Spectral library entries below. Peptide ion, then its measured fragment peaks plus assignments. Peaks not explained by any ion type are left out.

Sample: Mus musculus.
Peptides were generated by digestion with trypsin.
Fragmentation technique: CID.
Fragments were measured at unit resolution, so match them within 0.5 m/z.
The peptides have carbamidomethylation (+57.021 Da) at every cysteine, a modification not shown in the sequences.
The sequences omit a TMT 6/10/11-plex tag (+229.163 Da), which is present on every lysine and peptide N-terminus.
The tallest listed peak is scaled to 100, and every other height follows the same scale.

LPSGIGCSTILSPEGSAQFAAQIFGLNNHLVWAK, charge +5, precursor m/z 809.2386
343.17, 4 b1+
608.46, 21 b10++
633.18, 12 y3+
634.29, 3 y3+ 13C
708.77, 15 b12++
732.37, 4 y4+
764.59, 22 y11++
876.81, 64 y22+++
905.81, 65 y23+++
943.55, 100 y24+++
981.06, 12 y25+++
Certainty: 99%